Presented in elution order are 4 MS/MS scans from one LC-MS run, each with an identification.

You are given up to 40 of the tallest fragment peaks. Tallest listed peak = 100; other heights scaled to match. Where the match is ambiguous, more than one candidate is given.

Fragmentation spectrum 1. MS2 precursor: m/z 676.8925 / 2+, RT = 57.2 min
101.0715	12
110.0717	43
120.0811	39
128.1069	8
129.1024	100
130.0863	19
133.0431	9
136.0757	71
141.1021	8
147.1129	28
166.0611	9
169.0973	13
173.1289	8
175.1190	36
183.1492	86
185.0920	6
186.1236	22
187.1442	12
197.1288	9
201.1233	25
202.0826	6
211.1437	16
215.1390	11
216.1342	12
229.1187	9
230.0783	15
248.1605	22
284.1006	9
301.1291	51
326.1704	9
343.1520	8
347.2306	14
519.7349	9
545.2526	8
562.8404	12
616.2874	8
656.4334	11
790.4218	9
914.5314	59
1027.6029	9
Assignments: y1 +K at 147.1129; y2 +T at 248.1605; y3 +V at 347.2306; y6 +PVI at 656.4334; y9 +GNS at 914.5314; y11 2+ +PI at 562.8404; b2 +ID at 229.1187; b3 +P at 326.1704; y1-H2O at 129.1024; y1-NH3 at 130.0863; a2 at 201.1233
Top hit: IDPIGNSPVIVTK
P(correct): 99%
Calculated mass: 1351.7711 Da
Bond coverage: 7 of 12
Residues the ladder does not order: I1-D2, G5-S7, P8-I10

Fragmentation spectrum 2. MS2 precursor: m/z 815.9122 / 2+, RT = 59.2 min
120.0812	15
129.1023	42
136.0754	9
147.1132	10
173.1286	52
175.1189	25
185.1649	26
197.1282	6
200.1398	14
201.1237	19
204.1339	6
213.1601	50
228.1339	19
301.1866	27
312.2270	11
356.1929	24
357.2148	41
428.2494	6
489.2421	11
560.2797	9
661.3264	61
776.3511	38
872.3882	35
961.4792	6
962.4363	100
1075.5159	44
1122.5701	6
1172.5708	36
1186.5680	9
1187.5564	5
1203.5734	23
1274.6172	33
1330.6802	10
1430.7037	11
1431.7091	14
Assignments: y1 +R at 175.1189; y4 +GQE at 489.2421; y5 +A at 560.2797; y6 +T at 661.3264; y7 +D at 776.3511; y8 +W at 962.4363; y9 +I at 1075.5159; y10 +Q at 1203.5734; y11 +A at 1274.6172; b3 +EVK at 357.2148; b4 +A at 428.2494; a2 at 201.1237; int KA at 200.1398
Top hit: EVKAQIWDTAGQER
P(correct): 99%
Calculated mass: 1629.8111 Da
Bond coverage: 9 of 13
Residues the ladder does not order: E1-K3, G11-E13

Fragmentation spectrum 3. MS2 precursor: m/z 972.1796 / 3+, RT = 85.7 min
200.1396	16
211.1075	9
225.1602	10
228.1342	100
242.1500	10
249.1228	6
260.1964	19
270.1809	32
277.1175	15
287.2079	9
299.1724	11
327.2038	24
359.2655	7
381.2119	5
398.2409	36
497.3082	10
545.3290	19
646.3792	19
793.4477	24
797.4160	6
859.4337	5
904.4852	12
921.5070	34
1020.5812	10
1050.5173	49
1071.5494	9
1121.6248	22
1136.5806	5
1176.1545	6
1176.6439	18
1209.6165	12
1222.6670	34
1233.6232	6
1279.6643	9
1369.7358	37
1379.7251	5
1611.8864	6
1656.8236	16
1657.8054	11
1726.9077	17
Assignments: y2 +LK at 260.1964; y3 +V at 359.2655; y5 +GE at 545.3290; y6 +T at 646.3792; y7 +F at 793.4477; y8 +Q at 921.5070; y9 +V at 1020.5812; y10 +T at 1121.6248; y11 +T at 1222.6670; y12 +F at 1369.7358; y14 +NK at 1611.8864; y15 +D at 1726.9077; y20 2+ at 1071.5494; y22 2+ +FE at 1209.6165; b3 +AVV at 270.1809; b4 +Q at 398.2409; b5 +V at 497.3082; y8-NH3 at 904.4852; b4-NH3 at 381.2119; int VQ-CO at 200.1396; int VQ at 228.1342; int FT at 249.1228; int FE at 277.1175; int VVQ at 327.2038
Top hit: AVVQVFEGTSGIDNKFTTVQFTGEVLK
P(correct): 99%
Calculated mass: 2913.5124 Da
Bond coverage: 16 of 26
Residues the ladder does not order: A1-V3, F6-E7, G8-I12, N14-K15, G23-E24, L26-K27

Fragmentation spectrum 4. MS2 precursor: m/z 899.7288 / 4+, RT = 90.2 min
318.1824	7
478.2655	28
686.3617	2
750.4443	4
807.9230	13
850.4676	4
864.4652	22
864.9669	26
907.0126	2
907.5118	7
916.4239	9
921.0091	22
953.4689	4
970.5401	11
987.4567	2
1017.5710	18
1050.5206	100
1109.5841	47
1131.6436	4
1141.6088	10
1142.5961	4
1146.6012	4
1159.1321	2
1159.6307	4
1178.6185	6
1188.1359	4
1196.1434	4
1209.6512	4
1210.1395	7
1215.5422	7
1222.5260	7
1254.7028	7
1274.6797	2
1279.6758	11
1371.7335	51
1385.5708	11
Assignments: y8 at 953.4689; y9 +P at 1050.5206; y10 +K at 1178.6185; y11 +T at 1279.6758; b15 2+ at 807.9230; b16 2+ +L at 864.4652; b17 2+ +L at 921.0091; b18 2+ +V at 970.5401; b20 2+ +YD at 1109.5841; b21 2+ +V at 1159.1321; b22 2+ +T at 1209.6512; b16 2+ 13C at 864.9669; b21 2+ 13C at 1159.6307
Top hit: YRAITSAYYRGALGALLVYDVTKPTTFENVSR
P(correct): 90%
Calculated mass: 3594.8835 Da
Bond coverage: 9 of 31
Residues the ladder does not order: Y1-A15, Y19-D20, T25-R32

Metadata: Organism of origin: Arabidopsis thaliana. Experimental condition: strain: Col-0; material: roots; treatment: naphthyl acetic acid; dose: 5 µM; time: 3 days after treatment (17 days growth); medium: 0.3x Murashige and Skoog, 1% sucrose, liquid; extract: anti-GFP co-immunoprecipitation of crosslinked microsomes. Protease: trypsin. Spectrometer: Q Exactive.